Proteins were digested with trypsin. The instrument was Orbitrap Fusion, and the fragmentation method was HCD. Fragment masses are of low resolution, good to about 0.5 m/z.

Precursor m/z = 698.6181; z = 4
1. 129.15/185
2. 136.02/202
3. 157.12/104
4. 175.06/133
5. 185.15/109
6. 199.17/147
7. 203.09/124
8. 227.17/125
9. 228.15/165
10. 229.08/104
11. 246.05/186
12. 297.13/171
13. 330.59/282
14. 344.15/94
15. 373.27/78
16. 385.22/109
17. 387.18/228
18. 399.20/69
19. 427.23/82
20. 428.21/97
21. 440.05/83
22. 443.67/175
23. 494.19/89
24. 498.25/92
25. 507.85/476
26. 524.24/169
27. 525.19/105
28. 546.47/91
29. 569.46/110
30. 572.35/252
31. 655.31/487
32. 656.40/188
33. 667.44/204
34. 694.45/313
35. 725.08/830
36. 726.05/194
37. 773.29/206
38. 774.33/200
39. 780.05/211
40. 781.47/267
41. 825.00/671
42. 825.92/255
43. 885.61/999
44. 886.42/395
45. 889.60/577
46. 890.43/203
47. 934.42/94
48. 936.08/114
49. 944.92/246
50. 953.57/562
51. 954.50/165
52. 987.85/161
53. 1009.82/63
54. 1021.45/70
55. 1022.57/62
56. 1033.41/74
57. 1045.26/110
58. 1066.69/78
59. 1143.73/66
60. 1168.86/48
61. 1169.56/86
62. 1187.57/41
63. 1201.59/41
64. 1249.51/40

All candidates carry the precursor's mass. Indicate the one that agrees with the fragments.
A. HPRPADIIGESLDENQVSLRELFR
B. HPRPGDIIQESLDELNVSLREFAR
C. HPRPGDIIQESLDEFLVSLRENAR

B
In terms of matched b and y ions, the counts are 5 for A, 23 for B and 21 for C.

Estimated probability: 0.99
Peak labels:
mz,ion
157.12,y1-18
175.06,y1
228.15,y2-18
246.05,y2
330.59,b6^2+
373.27,b3-18
387.18,b7^2+
443.67,b8^2+
507.85,b9^2+
546.47,y9^2+
572.35,b10^2+
667.44,y11^2+
694.45,parent-18^4+
725.08,y12^2+
773.29,b7
781.47,y13^2+
825.00,y14^2+
885.61,y23^3+
889.60,y15^2+
953.57,y16^2+
1009.82,y17^2+
1066.69,y18^2+
1187.57,y10-17
1201.59,y21^2+